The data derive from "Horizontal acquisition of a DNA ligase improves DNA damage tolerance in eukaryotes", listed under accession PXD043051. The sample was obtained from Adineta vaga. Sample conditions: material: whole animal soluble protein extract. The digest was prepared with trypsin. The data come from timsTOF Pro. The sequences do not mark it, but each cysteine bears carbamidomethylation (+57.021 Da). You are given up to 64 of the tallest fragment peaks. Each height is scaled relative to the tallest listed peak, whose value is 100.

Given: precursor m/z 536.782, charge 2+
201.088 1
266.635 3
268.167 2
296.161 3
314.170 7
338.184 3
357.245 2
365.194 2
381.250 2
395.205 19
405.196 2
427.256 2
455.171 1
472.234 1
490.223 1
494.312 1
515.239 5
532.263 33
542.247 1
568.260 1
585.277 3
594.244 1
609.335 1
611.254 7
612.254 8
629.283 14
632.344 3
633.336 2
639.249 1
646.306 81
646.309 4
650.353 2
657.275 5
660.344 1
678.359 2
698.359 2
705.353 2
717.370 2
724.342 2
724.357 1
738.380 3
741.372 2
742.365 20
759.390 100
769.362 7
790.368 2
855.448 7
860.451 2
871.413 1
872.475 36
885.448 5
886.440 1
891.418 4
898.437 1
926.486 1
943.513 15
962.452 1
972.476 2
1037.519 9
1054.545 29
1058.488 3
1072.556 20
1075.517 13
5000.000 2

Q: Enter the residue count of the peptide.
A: 9 residues in total.

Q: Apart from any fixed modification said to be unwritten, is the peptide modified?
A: Nope.

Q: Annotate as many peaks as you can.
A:
338.18 → y2 +YR
395.21 → y3 +G
532.26 → y4 +H
266.64 → y4²⁺
646.31 → y5 +N
759.39 → y6 +L
872.48 → y7 +I
943.51 → y8 +A
201.09 → b2 +EA
314.17 → b3 +I
427.26 → b4 +L
678.36 → b6 +NH
898.44 → b8 +GY
515.24 → y4-NH3
629.28 → y5-NH3
742.37 → y6-NH3
855.45 → y7-NH3
926.49 → y8-NH3
296.16 → b3-H2O
660.34 → b6-H2O
717.37 → b7-H2O
1072.56 → parent
365.19 → int LNH

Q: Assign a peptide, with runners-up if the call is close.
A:
* EAILNHGYR: confident

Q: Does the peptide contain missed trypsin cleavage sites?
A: There are none.

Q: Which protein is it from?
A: Mediator of RNA polymerase II transcription subunit 4 (MED4, A0A813PBN3, Adineta ricciae), residues 309 to 317 (not unique: other genes encoding it, 4).